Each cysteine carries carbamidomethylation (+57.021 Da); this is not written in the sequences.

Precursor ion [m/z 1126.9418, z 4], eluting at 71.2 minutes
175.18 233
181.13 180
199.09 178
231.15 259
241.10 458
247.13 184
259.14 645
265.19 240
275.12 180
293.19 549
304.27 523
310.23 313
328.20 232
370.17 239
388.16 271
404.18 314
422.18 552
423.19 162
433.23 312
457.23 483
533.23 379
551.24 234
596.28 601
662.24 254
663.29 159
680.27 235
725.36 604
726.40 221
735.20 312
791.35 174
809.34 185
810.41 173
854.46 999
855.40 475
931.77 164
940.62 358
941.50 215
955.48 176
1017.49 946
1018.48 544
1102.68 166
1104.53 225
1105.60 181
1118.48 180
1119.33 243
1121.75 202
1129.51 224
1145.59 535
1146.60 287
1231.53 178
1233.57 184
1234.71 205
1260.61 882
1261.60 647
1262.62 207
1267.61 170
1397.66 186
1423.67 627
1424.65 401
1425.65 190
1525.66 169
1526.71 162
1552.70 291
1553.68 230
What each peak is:
ion	m/z
y1	175.18
a2	231.15
b2	259.14
y2	304.27
b3-H2O	370.17
b3	388.16
y3	433.23
b4-H2O	533.23
b4	551.24
y4	596.28
b5-H2O	662.24
b5	680.27
y5	725.36
y5 isotope	726.40
b6-H2O	791.35
b6	809.34
y6	854.46
y6 isotope	855.40
y14²⁺	940.62
y7	1017.49
y7 isotope	1018.48
y8	1145.59
y8 isotope	1146.60
y9	1260.61
y9 isotope	1261.60
y10	1423.67
y10 isotope	1424.65
y11	1552.70
y11 isotope	1553.68
ID: EEEYEEYEEYDYKEFEEYEPTEEYDQYEEYEER (high, 99%)
PTMs: none
Formula: C200H258N38O82
Precursor error: +4.3 ppm
Bonds covered: 17 of 32
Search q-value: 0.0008
Protein: Titin (TTN, Q8WZ42)
Species: Homo sapiens

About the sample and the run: Species sampled: Homo sapiens. Label-free proteomic profiling of healthy human skeletal muscle biopsies from two groups, to describe molecular differences in muscle under physiological conditions. The proteomes of the two groups were compared as part of a combined morphological, transcriptomic and proteomic study. Protein cleavage by trypsin. Mass spectrometer: Orbitrap Fusion Lumos. Fragmentation method: HCD. Fragment tolerance: 0.5 m/z.